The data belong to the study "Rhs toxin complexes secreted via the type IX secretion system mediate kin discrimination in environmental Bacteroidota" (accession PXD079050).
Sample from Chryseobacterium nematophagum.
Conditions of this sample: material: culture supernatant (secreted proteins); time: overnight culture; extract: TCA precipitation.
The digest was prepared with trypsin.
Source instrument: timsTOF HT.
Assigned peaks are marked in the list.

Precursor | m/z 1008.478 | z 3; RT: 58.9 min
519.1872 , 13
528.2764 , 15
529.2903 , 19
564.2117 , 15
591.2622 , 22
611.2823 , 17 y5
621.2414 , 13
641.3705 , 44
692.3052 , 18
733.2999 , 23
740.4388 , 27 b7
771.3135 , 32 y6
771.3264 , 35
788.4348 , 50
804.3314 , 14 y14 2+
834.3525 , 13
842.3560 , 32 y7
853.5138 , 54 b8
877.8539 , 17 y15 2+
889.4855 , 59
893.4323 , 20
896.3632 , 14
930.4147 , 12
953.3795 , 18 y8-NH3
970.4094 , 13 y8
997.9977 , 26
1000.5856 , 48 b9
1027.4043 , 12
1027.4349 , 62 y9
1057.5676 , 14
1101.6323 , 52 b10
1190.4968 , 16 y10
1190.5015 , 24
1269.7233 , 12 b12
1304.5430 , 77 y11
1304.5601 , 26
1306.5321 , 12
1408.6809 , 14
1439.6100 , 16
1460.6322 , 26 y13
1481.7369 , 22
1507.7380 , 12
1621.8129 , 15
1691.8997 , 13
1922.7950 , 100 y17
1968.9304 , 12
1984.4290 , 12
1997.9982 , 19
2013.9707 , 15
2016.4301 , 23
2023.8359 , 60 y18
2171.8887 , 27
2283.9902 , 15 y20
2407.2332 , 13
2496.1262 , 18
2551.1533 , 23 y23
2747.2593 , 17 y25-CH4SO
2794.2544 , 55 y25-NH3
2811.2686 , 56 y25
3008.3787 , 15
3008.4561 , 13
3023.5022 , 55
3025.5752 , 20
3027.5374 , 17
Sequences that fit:
1) LVPYGPLLFTPAM(ox)M(ox)GVNYGQAC(cam)FEGMK	firm
Formula: C137H207N31O38S4; Intensity explained: 50%; Bonds covered: 16 of 26; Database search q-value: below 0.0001; Neutral mass: 3022.412 Da; Order not shown by the fragments: L1-V2, P3-Y4, G5-L7, P11-A12, G15-V16, F23-K27